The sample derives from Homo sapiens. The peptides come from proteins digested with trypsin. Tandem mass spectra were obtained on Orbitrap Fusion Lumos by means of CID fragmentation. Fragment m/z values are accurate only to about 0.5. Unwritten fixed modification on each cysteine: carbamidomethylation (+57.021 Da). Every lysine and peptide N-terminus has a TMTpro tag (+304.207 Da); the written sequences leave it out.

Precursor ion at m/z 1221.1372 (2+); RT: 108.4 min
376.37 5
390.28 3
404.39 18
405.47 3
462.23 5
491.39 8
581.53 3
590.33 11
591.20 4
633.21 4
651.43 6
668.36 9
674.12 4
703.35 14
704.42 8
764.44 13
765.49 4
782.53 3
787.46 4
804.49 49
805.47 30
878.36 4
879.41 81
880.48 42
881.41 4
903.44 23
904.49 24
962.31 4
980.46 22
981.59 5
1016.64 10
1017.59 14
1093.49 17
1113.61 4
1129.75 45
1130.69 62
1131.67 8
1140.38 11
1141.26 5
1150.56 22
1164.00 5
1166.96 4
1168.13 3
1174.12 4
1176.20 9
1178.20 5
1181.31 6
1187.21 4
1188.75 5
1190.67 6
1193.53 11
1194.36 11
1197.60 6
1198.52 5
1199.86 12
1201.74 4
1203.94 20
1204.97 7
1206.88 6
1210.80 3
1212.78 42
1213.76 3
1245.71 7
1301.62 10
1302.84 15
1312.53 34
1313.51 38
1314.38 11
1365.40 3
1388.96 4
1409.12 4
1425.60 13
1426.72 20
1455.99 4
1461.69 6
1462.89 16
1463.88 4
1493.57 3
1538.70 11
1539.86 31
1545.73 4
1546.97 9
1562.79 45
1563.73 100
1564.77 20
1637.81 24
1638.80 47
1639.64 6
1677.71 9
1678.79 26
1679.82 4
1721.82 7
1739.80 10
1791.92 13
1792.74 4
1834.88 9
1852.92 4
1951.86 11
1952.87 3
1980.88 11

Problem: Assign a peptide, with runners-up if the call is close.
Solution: VSCLDTCGDLLVTLQSLSR (secure, 99%)

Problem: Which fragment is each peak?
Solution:
a1 376.37
b1 404.39
b1 isotope 405.47
y4 462.23
b2 491.39
y5 590.33
y5 isotope 591.20
b3-H2O 633.21
y6 703.35
y6 isotope 704.42
b4 764.44
b4 isotope 765.49
y7-NH3 787.46
y7 804.49
y7 isotope 805.47
b5 879.41
b5 isotope 880.48
y8 903.44
b6 980.46
b6 isotope 981.59
y9 1016.64
y10 1129.75
b7 1140.38
b7 isotope 1141.26
b8 1197.60
b8 isotope 1198.52
y12 1301.62
b9 1312.53
b10 1425.60
y13 1461.69
b11 1538.70
y14-NH3 1545.73
y14 1562.79
b12 1637.81
y15 1677.71
b13-NH3 1721.82

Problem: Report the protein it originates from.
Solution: BOS complex subunit NOMO1 (NOMO1, Q15155), residues 509 to 527; it is shared, with other genes numbering 2.

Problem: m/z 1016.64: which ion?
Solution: mz=1016.64; ion=y9; description=the last 9 residues (LVTLQSLSR), charge 1+

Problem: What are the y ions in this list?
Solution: y4, y5, y6, y7, y8, y9, y10, y12, y13, y14 and y15.

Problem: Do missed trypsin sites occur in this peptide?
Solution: None present.